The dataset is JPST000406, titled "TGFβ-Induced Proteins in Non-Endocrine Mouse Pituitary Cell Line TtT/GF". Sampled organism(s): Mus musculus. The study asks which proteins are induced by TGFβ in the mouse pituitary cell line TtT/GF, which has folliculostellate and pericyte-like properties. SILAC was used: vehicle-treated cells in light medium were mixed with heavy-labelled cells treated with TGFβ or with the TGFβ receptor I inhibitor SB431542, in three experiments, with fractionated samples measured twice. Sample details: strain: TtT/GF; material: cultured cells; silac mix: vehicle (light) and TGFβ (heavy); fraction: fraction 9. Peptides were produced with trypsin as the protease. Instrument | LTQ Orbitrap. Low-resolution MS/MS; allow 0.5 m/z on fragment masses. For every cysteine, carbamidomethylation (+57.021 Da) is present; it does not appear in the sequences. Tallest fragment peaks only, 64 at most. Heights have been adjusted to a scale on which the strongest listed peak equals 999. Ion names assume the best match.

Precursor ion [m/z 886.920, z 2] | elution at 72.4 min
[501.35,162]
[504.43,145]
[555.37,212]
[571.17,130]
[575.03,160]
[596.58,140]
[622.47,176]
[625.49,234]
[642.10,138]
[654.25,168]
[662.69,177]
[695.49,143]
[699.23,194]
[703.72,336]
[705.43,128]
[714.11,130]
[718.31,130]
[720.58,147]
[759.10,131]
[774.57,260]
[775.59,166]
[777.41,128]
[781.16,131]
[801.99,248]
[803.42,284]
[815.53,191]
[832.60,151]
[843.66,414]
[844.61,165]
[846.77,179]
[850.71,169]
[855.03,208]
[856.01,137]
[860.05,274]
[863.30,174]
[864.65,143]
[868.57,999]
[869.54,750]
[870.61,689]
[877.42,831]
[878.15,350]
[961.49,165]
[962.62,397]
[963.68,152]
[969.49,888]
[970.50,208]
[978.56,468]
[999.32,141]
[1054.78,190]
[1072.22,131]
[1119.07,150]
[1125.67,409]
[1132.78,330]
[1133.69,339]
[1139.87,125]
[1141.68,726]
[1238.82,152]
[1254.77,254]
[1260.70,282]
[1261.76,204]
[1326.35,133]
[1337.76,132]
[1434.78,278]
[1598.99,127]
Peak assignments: 504.43 is y4; 774.57 is y7; 978.56 is y9; 1141.68 is y10; 1254.77 is y11; 1598.99 is b16; 501.35 is b6-H2O; 877.42 is prec-H2O(2+); 775.59 is y7 isotope
Likeliest peptide: TTGMGAIYGM(+15.99)AQATIDR - high
Modified residues: oxidation on M10
Chemical formula: C73H121N21O26S2
Explained intensity: 19%
Protein match: Sphingosine-1-phosphate lyase 1 (Sgpl1, Q8R0X7)
Location: 519-535
Protein's organism: Mus musculus
Measured neutral mass: 1771.825 Da
Order not fixed by the main ion series: T1-A6, G9-M10, A11-A13, T14-D16